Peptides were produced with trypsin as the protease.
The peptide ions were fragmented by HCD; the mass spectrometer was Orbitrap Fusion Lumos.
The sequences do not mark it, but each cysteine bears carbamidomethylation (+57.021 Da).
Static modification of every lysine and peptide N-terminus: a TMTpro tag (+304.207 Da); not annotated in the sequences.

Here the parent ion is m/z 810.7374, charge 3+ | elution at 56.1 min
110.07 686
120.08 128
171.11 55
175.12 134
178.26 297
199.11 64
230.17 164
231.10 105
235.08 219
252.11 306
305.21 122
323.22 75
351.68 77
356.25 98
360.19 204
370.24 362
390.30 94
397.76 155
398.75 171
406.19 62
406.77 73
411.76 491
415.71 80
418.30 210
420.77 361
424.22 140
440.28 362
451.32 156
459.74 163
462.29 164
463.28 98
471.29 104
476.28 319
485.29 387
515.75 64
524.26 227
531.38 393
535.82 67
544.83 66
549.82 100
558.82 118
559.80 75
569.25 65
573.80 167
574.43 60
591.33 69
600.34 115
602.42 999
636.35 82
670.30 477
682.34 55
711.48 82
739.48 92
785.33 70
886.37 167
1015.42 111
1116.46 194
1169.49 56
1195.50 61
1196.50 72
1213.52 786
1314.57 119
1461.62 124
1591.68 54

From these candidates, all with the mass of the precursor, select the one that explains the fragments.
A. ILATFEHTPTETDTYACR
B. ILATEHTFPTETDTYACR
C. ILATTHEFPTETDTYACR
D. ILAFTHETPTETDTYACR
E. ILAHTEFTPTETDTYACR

Candidate E, ILAHTEFTPTETDTYACR.

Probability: 99%
Interpreted peaks:
* 110.07 = imm H
* 120.08 = imm F
* 171.11 = internal-TP-CO
* 175.12 = y1+
* 199.11 = internal-TP
* 231.10 = internal-TE
* 305.21 = whole tag
* 370.24 = b4++
* 390.30 = a1+
* 406.19 = y3+
* 411.76 = b5-H2O++
* 418.30 = b1+
* 420.77 = b5++
* 476.28 = b6-H2O++
* 485.29 = b6++
* 531.38 = b2+
* 549.82 = b7-H2O++
* 558.82 = b7++
* 569.25 = y4+
* 574.43 = a3+
* 600.34 = b8-H2O++
* 602.42 = b3+
* 670.30 = y5+
* 711.48 = a4+
* 739.48 = b4+
* 785.33 = y6+
* 886.37 = y7+
* 1015.42 = y8+
* 1116.46 = y9+
* 1195.50 = y10-H2O+
* 1196.50 = y10-NH3+
* 1213.52 = y10+
* 1314.57 = y11+
* 1461.62 = y12+